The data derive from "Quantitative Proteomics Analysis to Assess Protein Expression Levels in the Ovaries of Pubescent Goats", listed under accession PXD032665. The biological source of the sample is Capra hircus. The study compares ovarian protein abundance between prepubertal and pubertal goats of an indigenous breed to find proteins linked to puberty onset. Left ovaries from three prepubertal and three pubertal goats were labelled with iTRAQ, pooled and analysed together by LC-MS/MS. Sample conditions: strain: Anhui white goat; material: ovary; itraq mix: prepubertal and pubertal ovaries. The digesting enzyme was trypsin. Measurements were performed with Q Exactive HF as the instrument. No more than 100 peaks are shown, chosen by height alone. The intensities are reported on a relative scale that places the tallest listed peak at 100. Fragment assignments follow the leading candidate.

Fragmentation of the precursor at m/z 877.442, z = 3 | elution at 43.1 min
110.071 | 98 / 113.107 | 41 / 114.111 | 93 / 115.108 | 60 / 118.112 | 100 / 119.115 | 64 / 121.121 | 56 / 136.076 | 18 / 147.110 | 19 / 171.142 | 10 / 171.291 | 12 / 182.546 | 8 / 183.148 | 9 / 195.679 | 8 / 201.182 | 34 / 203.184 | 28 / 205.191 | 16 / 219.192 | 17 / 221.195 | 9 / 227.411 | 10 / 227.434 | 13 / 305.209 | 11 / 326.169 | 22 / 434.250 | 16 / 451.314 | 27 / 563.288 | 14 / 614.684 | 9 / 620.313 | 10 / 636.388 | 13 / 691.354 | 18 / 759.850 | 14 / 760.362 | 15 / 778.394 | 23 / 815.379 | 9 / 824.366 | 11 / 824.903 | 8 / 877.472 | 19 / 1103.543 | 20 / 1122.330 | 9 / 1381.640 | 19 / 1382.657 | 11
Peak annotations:
110.071	H immonium
113.107	reporter ion
114.111	reporter ion
115.108	reporter ion
118.112	reporter ion
119.115	reporter ion
121.121	reporter ion
136.076	Y immonium
305.209	cleaved tag
326.169	internal PLD
434.250	b1
451.314	y1
563.288	b2
620.313	b3
636.388	y3
691.354	b4
759.850	b11 2+
760.362	b5-H2O
778.394	b5
815.379	b12-H2O 2+
824.366	b12 2+
1103.543	b8
1381.640	b10
Candidates, best first:
1) (itraq8)-EEGASPLDYDHELFSNAK(itraq8) (99%)
Formula: C102[13C]14H176N28[15N]2O39; Calculated monoisotopic mass: 2629.3121 Da; Bonds covered: 11 of 17; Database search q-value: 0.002; Neutral mass: 2629.304 Da; Stretches of unproven order: P6-D8, Y9-D10, L13-S15, N16-A17